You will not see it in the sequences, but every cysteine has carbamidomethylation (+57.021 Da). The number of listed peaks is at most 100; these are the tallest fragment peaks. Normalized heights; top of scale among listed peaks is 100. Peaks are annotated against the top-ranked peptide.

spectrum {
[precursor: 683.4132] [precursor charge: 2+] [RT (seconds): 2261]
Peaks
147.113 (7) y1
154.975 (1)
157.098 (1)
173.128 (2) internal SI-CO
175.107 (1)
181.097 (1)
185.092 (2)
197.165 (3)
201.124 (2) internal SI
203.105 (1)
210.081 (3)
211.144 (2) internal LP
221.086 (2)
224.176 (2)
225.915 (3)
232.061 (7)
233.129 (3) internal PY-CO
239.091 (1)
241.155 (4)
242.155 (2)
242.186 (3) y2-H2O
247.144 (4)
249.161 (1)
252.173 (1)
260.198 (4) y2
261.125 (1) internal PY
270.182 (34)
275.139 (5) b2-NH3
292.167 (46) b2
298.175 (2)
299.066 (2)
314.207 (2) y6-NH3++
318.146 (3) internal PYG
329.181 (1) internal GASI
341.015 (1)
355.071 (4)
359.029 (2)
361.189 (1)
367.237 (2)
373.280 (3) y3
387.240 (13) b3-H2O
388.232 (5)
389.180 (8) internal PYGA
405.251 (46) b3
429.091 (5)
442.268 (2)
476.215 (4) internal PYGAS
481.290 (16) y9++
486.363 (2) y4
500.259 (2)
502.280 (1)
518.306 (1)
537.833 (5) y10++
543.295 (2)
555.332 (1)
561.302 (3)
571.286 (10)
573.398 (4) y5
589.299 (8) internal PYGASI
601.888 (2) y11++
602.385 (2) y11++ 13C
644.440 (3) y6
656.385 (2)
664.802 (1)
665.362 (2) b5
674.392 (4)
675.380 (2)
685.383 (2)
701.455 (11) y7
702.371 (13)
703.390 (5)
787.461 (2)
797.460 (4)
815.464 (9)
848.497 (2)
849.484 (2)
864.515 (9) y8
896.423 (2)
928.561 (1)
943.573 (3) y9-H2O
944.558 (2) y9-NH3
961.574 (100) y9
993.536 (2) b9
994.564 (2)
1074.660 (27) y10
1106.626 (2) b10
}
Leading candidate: YKLPYGASILIK 0.50 / YKLPYGASILLK 0.50
These differ only by I and L, which have the same mass.
Neutral mass: 1364.812 Da

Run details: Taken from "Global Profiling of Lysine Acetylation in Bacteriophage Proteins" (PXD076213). Enzyme: trypsin. The peptide ions were fragmented by HCD; the mass spectrometer was Q Exactive HF.